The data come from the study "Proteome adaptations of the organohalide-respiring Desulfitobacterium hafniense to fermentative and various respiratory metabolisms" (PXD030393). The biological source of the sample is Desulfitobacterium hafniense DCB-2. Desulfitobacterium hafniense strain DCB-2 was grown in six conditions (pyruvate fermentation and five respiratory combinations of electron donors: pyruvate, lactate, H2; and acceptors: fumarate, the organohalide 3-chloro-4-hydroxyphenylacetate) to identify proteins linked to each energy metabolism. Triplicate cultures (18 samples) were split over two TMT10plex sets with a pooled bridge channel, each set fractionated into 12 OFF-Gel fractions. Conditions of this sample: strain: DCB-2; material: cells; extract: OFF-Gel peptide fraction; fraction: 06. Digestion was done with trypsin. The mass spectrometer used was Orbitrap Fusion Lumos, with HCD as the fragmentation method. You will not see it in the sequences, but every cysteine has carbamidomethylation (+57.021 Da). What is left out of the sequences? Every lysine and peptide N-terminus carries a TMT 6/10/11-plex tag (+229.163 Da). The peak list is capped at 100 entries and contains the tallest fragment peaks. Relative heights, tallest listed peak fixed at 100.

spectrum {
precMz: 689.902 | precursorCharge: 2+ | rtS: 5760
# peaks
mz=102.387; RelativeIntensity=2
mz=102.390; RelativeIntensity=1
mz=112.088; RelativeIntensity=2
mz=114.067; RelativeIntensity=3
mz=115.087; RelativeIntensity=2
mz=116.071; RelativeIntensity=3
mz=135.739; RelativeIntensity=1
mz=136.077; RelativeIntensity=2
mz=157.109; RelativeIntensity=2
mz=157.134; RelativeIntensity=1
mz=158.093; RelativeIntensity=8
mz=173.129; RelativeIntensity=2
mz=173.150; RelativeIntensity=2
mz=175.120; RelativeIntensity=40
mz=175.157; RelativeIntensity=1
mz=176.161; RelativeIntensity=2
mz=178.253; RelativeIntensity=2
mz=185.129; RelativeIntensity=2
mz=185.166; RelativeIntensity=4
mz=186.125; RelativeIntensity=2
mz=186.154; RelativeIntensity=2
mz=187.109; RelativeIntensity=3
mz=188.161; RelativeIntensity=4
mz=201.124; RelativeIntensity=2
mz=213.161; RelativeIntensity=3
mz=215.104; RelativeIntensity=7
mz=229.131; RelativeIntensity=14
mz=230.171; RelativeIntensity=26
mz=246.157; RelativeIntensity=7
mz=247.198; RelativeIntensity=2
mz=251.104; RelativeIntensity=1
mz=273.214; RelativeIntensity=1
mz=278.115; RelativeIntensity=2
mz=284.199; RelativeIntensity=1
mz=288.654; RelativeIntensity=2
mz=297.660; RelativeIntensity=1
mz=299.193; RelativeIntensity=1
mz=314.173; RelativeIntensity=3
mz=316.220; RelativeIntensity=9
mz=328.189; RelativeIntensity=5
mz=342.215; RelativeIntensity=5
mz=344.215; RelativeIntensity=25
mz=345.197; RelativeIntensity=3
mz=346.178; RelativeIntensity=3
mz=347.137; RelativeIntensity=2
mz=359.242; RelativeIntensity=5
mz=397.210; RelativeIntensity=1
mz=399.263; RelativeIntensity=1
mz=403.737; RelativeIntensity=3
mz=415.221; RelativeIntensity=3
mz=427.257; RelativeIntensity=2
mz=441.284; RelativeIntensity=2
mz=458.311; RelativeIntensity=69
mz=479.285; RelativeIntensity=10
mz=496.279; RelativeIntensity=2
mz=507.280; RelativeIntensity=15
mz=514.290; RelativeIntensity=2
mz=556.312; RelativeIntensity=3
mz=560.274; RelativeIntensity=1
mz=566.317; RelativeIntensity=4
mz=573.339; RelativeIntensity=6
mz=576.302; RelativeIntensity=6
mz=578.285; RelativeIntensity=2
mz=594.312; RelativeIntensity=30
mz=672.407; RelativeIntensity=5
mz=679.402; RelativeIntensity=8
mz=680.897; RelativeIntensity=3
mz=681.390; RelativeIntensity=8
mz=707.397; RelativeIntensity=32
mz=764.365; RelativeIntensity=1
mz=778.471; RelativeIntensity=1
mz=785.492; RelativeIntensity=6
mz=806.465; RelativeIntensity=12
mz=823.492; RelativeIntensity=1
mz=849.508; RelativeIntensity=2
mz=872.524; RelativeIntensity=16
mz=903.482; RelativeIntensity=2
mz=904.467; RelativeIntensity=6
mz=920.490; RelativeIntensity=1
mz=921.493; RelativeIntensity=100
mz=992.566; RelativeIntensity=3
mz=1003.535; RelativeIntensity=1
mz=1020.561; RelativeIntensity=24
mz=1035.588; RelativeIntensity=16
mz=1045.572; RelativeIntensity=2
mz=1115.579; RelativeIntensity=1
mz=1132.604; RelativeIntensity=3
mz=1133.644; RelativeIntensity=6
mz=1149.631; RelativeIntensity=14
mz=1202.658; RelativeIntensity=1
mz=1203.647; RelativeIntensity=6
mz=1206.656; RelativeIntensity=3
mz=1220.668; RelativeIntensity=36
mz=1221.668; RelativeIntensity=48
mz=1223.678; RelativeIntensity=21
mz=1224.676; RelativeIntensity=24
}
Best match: NYSIVDVIAR (prob. 99%)
Monoisotopic mass: 1377.7819 Da; Protein match: Leucine--tRNA ligase (leuS, B8FUR3); Order not fixed by the main ion series: none
Ion assignments:
921.493  b6
458.311  y4
175.120  y1
707.397  b4
594.312  b3
230.171  intact tag
344.215  b1
1020.561  b7
1035.588  y9
872.524  y8
507.280  b2
229.131  y2-NH3
806.465  b5
479.285  a2
316.220  a1
158.093  y1-NH3
681.390  precursor-NH3++
679.402  a4
246.157  y2
215.104  VD internal
573.339  y5
576.302  b3-H2O
904.467  b6-NH3
785.492  y7
1133.644  b8
672.407  y6
359.242  y3
328.189  IVD internal
342.215  y3-NH3
185.166  IV-CO internal
566.317  a3
213.161  IV internal
680.897  precursor-H2O++
314.173  VDV internal
415.221  SIVD internal
187.109  VD-CO internal
992.566  a7
556.312  y5-NH3
441.284  y4-NH3
185.129  IA internal
112.088  imm(R-NH3)
201.124  SI internal
903.482  b6-H2O
173.129  SI-CO internal
136.077  imm(Y)
427.257  IVDV internal
157.109  y1-H2O
251.104  YS internal
1003.535  b7-NH3
778.471  a5
157.134  IA-CO internal
284.199  VIA internal